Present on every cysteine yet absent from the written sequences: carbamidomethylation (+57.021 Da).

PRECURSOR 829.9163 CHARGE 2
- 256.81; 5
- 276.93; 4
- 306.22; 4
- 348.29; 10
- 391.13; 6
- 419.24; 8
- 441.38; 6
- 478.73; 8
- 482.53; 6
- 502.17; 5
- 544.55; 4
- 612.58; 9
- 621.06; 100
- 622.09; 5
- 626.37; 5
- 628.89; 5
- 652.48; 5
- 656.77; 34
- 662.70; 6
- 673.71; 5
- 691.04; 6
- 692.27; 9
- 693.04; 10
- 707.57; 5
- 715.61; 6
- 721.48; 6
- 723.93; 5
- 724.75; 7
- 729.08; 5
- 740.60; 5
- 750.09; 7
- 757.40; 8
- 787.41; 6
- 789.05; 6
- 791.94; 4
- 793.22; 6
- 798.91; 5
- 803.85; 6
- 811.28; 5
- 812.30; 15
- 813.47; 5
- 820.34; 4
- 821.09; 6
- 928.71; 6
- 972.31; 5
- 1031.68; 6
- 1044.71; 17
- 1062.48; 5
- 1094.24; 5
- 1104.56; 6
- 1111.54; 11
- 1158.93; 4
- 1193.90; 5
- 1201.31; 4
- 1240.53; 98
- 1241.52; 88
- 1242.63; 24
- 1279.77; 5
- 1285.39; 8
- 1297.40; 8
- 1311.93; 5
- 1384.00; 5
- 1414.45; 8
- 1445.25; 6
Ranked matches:
1. LYAAPVDGS(-18.01)DWQQVK, probability 35%
2. LYAAPVDGSD(-18.01)WQQVK, probability 30%
3. LYAAPVD(-18.01)GSDWQQVK, probability 20%
Assigned peaks for the first candidate: y4 502.17 | y9 1044.71 | y11 1240.53 | y11++ 621.06 | y12++ 656.77 | y13++ 692.27 | b3 348.29 | b4 419.24 | b8 787.41 | b12 1285.39 | a4 391.13 | p-H2O++ 821.09 | y11 M+1 1241.52

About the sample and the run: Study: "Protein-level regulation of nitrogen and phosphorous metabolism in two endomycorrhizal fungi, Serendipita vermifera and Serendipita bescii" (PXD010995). The sample under study is from Serendipita vermifera MAFF 305830. Sample details: method: 2D LC-MS/MS, LTQ Orbitrap. The protease used was trypsin. Fragments were measured at unit resolution, so match them within 0.5 m/z.